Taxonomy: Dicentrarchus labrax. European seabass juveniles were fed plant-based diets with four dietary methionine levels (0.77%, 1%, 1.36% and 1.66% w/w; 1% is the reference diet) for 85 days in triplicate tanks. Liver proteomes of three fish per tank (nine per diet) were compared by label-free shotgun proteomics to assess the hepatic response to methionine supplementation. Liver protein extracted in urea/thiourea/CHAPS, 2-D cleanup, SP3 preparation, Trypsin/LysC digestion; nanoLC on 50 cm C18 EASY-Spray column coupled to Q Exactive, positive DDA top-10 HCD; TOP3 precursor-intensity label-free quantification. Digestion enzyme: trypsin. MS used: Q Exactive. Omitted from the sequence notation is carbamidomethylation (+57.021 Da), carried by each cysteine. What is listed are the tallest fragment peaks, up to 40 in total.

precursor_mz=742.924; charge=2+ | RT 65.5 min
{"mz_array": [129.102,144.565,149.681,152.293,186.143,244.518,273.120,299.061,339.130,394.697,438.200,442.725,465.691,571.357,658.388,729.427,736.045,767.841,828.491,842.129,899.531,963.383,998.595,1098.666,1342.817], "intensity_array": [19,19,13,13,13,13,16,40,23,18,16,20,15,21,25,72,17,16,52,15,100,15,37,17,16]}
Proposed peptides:
1. LTNGTVAVASPVLSR, probability 90%
Calculated monoisotopic mass: 1483.8358 Da; Share of listed intensity explained: 50%; Backbone bonds with an ion: 6 of 14; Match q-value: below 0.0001
Peak identities: 899.531 is y9, 729.427 is y7, 828.491 is y8, 998.595 is y10, 658.388 is y6, 571.357 is y5, 273.120 is internal TNG